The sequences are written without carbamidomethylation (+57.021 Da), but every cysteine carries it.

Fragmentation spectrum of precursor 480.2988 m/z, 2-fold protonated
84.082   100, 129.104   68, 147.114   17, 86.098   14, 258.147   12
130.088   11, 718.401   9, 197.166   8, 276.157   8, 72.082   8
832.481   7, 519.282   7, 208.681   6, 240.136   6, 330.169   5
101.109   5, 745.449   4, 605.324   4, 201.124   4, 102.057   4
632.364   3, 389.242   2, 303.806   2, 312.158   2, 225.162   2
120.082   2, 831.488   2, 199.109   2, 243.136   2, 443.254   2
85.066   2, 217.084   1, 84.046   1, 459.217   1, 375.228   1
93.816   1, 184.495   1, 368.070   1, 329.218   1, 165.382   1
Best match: KLIKTN[+0.9840]GGK
Confidence in the match: 0.99
Monoisotopic mass: 958.5811 Da
Precursor mass error: +2.0 ppm
Matched intensity: 68%
Backbone bonds with an ion: 4 of 8
Matched peaks:
84.08  immonium K-NH3
86.10  immonium L/I
101.11  a1
129.10  y1-H2O
130.09  y1-NH3
147.11  y1
225.16  b2-NH3
459.22  y5-H2O
605.32  y6
718.40  y7
831.49  y8

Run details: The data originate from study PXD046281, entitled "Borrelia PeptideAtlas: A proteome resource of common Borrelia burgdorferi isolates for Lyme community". Derived from Borreliella burgdorferi. Recorded for this sample: strain: B31; time: stationary phase; method: Q Exactive.